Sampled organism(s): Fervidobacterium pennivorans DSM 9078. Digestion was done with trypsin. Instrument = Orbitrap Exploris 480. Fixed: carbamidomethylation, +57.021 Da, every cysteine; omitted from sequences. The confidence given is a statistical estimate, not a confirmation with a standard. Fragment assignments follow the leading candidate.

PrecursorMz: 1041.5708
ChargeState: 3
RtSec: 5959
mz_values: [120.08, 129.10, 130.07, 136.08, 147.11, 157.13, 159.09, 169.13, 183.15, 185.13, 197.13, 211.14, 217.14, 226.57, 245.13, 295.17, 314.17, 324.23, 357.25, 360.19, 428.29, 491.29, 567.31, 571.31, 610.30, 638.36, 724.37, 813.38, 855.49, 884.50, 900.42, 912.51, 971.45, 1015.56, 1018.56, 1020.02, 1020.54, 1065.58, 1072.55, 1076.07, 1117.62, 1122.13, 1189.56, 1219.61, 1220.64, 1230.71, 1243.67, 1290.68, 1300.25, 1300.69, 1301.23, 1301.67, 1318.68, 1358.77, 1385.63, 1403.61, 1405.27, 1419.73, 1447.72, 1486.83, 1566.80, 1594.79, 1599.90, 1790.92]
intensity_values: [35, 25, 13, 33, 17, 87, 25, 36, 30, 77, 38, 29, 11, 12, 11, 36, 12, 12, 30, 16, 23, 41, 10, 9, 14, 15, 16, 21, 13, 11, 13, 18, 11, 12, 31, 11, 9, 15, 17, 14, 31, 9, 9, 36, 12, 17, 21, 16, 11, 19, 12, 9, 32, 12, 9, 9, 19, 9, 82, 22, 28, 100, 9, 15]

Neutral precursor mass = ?
The neutral mass is 3121.691 Da, from (m/z − 1.00728) × 3.

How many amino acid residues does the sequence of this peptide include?
A total of 29 residues.

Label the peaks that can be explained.
147.11: y1 +K, 357.25: y3 +PI, 428.29: y4 +A, 855.49: y8, 1018.56: y9 +Y, 1117.62: y10 +V, 1230.71: y11 +I, 1358.77: y12 +Q, 1486.83: y14 +GA, 1599.90: y15 +L, 1065.58: y20(2+), 1122.13: y21(2+) +L, 1243.67: y23(2+) +NE, 1405.27: y26(2+) +PLL, 185.13: b2 +AI, 314.17: b3 +E, 129.10: y1-18, 157.13: a2, 324.23: int PLL, 567.31: int PLLNE, 136.08: Imm-Y

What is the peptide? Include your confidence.
AIEPLLNELTGDEKLGAQIVYNALEAPIK (high, 99%)

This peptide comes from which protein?
Chaperonin GroEL (groEL, H9U9J6), residues 423 to 451.

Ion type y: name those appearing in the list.
y1, y3, y4, y8, y9, y10, y11, y12, y14, y15, y20, y21, y23 and y26.

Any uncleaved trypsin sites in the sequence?
Count: 1. Location: after K14.